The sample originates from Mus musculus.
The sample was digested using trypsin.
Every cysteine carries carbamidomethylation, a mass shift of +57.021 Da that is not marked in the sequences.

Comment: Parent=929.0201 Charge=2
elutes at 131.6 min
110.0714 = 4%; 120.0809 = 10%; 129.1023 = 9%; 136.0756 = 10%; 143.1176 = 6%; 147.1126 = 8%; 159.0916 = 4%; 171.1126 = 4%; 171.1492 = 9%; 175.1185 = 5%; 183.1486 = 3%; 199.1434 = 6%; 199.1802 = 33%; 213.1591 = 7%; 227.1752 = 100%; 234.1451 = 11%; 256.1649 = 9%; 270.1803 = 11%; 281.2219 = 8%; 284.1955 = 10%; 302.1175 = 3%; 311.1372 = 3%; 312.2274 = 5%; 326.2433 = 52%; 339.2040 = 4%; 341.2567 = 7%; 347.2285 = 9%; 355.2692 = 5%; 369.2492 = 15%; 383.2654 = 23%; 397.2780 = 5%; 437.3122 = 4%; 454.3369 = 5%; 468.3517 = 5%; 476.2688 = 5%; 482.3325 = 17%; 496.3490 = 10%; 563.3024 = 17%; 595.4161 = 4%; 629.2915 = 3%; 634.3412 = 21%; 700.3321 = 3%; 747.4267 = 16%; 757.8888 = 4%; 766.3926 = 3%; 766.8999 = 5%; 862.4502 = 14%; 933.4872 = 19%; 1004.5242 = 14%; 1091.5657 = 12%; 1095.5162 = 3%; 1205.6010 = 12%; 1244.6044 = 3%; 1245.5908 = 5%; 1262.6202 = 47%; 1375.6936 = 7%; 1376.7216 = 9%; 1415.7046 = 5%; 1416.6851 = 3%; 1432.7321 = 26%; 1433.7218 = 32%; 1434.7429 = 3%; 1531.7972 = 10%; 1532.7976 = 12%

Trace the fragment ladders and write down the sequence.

The 2+ precursor at m/z 929.0201 corresponds to a neutral mass of 1856.026 Da.

y ladder, starting at 19.018 for water plus a proton, read from the C-terminus:
y1 147.1126: +128.0948 = K
y2 234.1451: +87.0325 = S
y3 347.2285: +113.0834 = L/I
y4 476.2688: +129.0403 = E
y5 563.3024: +87.0336 = S
y6 634.3412: +71.0388 = A
y7 747.4267: +113.0855 = L/I
y8 862.4502: +115.0235 = D
y9 933.4872: +71.0370 = A
y10 1004.5242: +71.0370 = A
y11 1091.5657: +87.0415 = S
y12 1205.6010: +114.0353 = N
y13 1262.6202: +57.0192 = G
y14 1375.6936: +113.0734 = L/I
y15 1432.7321: +57.0385 = G
y16 1531.7972: +99.0651 = V
Gap from the last y ion to MH+: 325.24 = an open gap

b ladder as read from the N-terminus, with a proton (1.007) as the base:
b2 227.1752: +226.1679 = maybe L/I + L/I
b3 326.2433: +99.0681 = V
b(n) 482.3325: +156.0892 = tentatively R, or G + V, order unknown
b(n) 595.4161: +113.0836 = L/I

Putting the steps together: <226.1679>VVGLGNSAADLASELSK. This is not a full sequence. L is written for L/I.

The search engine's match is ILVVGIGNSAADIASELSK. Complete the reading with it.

IL weighs 226.168, for the gap of 226.1679.
Peptide mass: 1856.025 Da (calculated).

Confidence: very high, 99%
Explained peaks: 129.1023: y1-H2O | 143.1176: int. GI-CO | 147.1126: y1 | 171.1126: int. GI | 171.1492: int. VV-CO | 199.1434: int. VV | 199.1802: a2 | 213.1591: int. LV | 227.1752: b2 | 234.1451: y2 | 256.1649: int. VVG | 270.1803: int. VGI | 312.2274: int. LVV | 326.2433: b3 | 347.2285: y3 | 369.2492: int. LVVG | 454.3369: a5 | 476.2688: y4 | 482.3325: b5 | 563.3024: y5 | 595.4161: b6 | 634.3412: y6 | 747.4267: y7 | 757.8888: y16-NH3++ | 862.4502: y8 | 933.4872: y9 | 1004.5242: y10 | 1091.5657: y11 | 1205.6010: y12 | 1244.6044: y13-H2O | 1245.5908: y13-NH3 | 1262.6202: y13 | 1375.6936: y14 | 1415.7046: y15-NH3 | 1432.7321: y15 | 1531.7972: y16 | 1532.7976: y16 M+1